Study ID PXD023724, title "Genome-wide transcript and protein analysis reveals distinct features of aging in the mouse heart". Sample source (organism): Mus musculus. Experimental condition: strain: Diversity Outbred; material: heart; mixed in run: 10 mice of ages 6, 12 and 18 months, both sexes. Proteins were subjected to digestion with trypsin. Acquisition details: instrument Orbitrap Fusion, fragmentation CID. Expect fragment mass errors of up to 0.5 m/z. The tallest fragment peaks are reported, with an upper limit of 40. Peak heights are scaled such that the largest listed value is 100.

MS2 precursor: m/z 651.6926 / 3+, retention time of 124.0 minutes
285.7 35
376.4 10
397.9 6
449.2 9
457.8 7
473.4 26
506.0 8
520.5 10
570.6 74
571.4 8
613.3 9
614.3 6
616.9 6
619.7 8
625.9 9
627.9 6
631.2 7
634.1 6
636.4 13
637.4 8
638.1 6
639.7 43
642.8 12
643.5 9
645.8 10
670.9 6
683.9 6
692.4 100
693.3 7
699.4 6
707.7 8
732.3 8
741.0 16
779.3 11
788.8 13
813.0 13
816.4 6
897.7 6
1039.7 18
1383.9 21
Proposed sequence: (+229.16)-FIFSSDITNEPPK(+229.16)
Confidence: very high, 99%
Matched intensity: 64%; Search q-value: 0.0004; Source protein: Isoform 3 of Titin (Ttn, A2ASS6-3)
Annotated peaks:
ion	m/z
y1	376.4
y2	473.4
y3	570.6
y3^2+	285.7
y4	699.4
y6^2+	457.8
y12^2+	788.8
b7	1039.7
b7^2+	520.5
b9^2+	627.9
b10	1383.9
b10^2+	692.4
b11^2+	741.0
y6-NH3	897.7
y6-H2O^2+ or y6-NH3^2+	449.2
y11^2+ or b11-H2O^2+	732.3
precursor-H2O^3+	645.8
y3 isotope	571.4